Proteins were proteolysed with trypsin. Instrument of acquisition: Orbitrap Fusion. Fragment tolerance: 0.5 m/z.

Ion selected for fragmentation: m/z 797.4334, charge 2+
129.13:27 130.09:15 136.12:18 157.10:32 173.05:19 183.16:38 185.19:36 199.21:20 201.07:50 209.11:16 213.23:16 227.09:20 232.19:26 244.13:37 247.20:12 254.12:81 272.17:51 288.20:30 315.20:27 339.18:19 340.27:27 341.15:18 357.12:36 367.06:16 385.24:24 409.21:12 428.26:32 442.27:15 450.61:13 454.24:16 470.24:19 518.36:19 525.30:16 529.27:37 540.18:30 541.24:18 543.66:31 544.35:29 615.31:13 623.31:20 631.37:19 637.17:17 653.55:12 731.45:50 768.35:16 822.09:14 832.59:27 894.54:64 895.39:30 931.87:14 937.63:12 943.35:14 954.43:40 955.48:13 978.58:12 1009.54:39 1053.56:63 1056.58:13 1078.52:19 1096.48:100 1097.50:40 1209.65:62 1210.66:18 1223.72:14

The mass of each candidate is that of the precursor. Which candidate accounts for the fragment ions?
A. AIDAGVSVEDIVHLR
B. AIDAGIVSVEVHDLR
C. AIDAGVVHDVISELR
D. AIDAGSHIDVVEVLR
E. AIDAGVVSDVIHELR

Option B. Matching b and y ions: 6 for A, 10 for B, 5 for C, 8 for D and 5 for E.

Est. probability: 99%
Annotation: 288.20 = y2 | 540.18 = y4 | 768.35 = y6 | 954.43 = y8 | 1053.56 = y9 | 1223.72 = y11 | 185.19 = b2 | 428.26 = b5 | 385.24 = y3-H2O | 272.17 = a3 | 157.10 = a2 or y1-H2O